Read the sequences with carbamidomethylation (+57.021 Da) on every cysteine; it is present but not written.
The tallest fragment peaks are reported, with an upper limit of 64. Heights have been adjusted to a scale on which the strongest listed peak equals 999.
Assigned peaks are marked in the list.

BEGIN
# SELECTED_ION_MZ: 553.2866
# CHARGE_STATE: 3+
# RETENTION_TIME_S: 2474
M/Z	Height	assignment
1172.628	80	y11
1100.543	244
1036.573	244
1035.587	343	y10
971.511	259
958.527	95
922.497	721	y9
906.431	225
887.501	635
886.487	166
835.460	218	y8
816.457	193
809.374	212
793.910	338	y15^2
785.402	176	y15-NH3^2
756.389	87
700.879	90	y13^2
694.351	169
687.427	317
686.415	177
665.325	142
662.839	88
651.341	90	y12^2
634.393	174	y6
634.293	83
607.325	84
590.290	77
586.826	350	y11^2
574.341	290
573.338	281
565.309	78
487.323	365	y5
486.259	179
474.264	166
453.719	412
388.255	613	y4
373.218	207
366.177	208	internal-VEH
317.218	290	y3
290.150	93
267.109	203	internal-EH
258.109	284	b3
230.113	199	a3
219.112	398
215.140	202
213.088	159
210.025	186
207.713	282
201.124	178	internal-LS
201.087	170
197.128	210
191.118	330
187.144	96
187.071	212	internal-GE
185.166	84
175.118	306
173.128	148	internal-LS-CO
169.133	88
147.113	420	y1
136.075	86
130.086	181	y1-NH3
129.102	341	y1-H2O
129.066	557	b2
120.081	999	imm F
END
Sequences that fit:
1) AGEVEHLSSNFVAGIK: fairly confident, 90%
Calculated monoisotopic mass: 1656.8471 Da
Explained intensity: 50%
Bonds covered: 13 of 15
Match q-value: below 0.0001
Protein: Cytochrome P450 (RAM_32000, A0A9R0P212)
Order not shown by the fragments: S9-N10, G14-I15

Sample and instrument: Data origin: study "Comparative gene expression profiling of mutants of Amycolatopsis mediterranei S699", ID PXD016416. In terms of species, the sample is from Amycolatopsis mediterranei S699. Sample conditions: material: cells. Proteolysis: trypsin. The peptides were measured on Q Exactive.